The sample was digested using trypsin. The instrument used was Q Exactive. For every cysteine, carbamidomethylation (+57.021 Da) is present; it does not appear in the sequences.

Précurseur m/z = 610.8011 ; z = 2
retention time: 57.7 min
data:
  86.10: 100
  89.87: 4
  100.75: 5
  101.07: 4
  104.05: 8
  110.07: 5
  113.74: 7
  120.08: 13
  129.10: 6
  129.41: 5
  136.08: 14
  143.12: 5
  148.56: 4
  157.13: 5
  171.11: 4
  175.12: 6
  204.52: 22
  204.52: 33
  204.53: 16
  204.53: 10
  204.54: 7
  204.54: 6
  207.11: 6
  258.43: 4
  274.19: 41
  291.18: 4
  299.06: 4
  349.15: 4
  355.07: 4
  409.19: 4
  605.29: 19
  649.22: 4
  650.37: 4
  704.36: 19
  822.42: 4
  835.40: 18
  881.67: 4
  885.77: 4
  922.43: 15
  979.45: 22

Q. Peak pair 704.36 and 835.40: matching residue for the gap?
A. Between the peaks lies a gap of 131.04, matching methionine (M), for which the residue mass is 131.04.

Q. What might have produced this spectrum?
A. AGLGSMVSEDVR
Reliability: 99%
Alternatives: nothing close

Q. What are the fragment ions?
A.
175.12 → y1
274.19 → y2
605.29 → y5
704.36 → y6
835.40 → y7
922.43 → y8
979.45 → y9
409.19 → y7-18^2
101.07 → a2
143.12 → internal GL-28
171.11 → internal GL
86.10 → immonium L/I
104.05 → immonium M

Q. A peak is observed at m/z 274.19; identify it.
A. m/z 274.19 represents y2, namely the last 2 residues (VR), charge 1+.

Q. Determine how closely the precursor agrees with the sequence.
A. Error +0.8 ppm vs. calculated m/z 610.8006.